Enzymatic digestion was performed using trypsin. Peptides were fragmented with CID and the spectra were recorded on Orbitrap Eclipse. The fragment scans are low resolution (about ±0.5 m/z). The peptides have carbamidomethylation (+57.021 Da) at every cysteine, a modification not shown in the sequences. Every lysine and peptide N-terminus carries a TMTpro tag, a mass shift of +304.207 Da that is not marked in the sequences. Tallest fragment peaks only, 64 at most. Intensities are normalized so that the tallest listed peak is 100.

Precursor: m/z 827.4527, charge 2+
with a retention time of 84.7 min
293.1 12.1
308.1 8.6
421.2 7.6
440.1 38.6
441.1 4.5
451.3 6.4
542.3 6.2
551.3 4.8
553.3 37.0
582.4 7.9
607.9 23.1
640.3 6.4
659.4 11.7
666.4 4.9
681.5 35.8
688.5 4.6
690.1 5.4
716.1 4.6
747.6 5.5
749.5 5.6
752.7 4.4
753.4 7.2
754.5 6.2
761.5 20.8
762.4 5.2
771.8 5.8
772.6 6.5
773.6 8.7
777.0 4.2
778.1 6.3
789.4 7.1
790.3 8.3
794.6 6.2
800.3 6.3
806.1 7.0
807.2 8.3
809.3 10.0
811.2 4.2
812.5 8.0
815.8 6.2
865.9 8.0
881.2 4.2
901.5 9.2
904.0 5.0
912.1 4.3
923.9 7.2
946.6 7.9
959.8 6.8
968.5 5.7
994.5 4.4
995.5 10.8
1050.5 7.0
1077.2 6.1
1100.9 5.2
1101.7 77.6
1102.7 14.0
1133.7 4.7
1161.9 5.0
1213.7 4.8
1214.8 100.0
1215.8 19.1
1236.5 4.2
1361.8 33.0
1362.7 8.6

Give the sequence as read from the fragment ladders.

Precursor m/z 827.4527, charge 2+, neutral mass 1652.891 Da.

The y ions, taken from the C-terminus, build up from water plus a proton (19.018):
y2 293.1: +274.1 = a gap consistent with C(+57.02) + N, or H + H
y3 440.1: +147.0 = F
y4 553.3: +113.2 = L/I
y5 666.4: +113.1 = L/I
y6 753.4: +87.0 = S
y8 995.5: +242.1 = a gap consistent with E + L/I, or N + Q
y10 1236.5: +241.0 = a gap consistent with L/I + Q
The whole peptide (MH+) lies 417.4 above the last y ion, matching L/I with the terminal +304.21

b series, reading in from the N-terminus, initial value a proton (1.007):
b ion 659.4: +658.4 = a stretch of undetermined residues
b ion 773.6: +114.2 = N
b ion 901.5: +127.9 = Q
b ion 1101.7: +200.2 = a gap consistent with A + E, or L/I + S, or T + V
b ion 1214.8: +113.1 = L/I
b ion 1361.8: +147.0 = F
From the final b ion to the whole peptide (MH+ minus water): 274.1 = a gap consistent with C(+57.02) + N, or H + H

Together the steps give L[241.0 Da]NQSLLF[274.1 Da], with each open stretch written as its mass. L = Leu or Ile.

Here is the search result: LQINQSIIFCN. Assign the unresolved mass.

The gap of 241.0 is QI, calculated 241.143.
The gap of 274.1 is C[Carbamidomethyl]N, calculated 274.074.
Calculated mass 1652.888 Da; observed 1652.891 Da.

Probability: 99%
Ions assigned: {"293.1": "y2", "440.1": "y3", "441.1": "y3 isotope", "553.3": "y4", "659.4": "b3", "666.4": "y5", "753.4": "y6", "773.6": "b4", "901.5": "b5", "995.5": "y8", "1101.7": "b7", "1102.7": "b7 isotope", "1214.8": "b8", "1215.8": "b8 isotope", "1236.5": "y10", "1361.8": "b9", "1362.7": "b9 isotope"}